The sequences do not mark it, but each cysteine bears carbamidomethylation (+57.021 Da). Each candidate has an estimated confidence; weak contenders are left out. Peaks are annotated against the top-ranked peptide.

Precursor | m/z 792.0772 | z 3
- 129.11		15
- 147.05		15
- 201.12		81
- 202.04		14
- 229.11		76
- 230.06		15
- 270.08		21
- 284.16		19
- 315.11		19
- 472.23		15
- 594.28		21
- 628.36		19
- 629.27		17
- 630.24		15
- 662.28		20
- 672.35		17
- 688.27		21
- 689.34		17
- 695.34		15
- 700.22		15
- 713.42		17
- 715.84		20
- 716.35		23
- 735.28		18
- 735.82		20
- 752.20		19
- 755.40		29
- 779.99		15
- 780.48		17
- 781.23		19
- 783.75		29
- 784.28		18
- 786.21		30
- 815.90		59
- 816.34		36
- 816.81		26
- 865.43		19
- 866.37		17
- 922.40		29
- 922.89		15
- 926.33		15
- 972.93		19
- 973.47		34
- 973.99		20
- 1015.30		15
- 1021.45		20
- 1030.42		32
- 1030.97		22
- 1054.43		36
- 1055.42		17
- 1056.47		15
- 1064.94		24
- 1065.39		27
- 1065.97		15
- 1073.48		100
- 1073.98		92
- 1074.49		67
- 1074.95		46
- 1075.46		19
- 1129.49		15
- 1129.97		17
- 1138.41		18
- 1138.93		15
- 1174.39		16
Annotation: 129.11 y1-H2O, 147.05 y1, 201.12 a2, 229.11 b2, 672.35 y13²⁺, 688.27 y7, 715.84 y14²⁺, 786.21 prec-H2O³⁺, 815.90 y16²⁺, 865.43 y17²⁺, 922.89 y18²⁺, 973.47 y19²⁺, 1030.42 y20²⁺, 1073.48 y21²⁺, 1138.41 y22²⁺
Call: VESNTNVTVSGIDKEIVGNEAAK
Chance of being right: 99%
Mass error: +3.1 ppm; Backbone bonds with an ion: 11 of 22

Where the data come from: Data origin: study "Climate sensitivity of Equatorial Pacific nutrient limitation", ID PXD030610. Experimental condition: organism: marine plankton community; material: filtered near-surface seawater particles. Digested with trypsin. Instrument = Orbitrap Fusion. Fragment masses are of low resolution, good to about 0.5 m/z.